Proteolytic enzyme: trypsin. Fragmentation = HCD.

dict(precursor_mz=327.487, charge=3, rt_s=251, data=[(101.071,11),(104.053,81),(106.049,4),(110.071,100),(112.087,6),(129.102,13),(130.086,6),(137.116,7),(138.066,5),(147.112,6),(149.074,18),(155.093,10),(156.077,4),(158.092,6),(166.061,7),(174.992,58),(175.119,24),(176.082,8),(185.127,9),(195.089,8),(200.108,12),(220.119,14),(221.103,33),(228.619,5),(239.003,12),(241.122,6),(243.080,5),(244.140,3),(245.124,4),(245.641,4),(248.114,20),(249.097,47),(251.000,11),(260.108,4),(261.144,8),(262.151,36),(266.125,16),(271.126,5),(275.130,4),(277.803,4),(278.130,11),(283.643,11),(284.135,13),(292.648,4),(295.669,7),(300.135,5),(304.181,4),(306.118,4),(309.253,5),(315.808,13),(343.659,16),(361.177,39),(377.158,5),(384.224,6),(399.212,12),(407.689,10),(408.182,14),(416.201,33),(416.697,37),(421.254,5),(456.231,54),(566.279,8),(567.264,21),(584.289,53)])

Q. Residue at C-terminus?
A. Arginine, R.

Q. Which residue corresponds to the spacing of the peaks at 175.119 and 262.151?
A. The interval measures 87.032 and matches serine (S), residue mass 87.032.

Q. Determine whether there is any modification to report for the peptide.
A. None.

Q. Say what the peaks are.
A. 175.119: y1 +R; 262.151: y2 +S; 399.212: y3 +H; 200.108: y3^2; 456.231: y4 +G; 228.619: y4^2; 584.289: y5 +Q; 292.648: y5^2; 361.177: y6^2 +H; 241.122: y6^3; 260.108: b2 +MQ; 158.092: y1-17; 244.140: y2-18; 245.124: y2-17; 566.279: y5-18; 567.264: y5-17; 283.643: y5-18^2; 284.135: y5-17^2; 416.201: y7-18^2; 416.697: y7-17^2; 243.080: b2-17; 195.089: internal GH; 266.125: internal QH; 101.071: imm. Q; 104.053: imm. M; 110.071: imm. H; 112.087: imm. R-17

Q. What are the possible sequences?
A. {"MQHQGHSR": "99%"}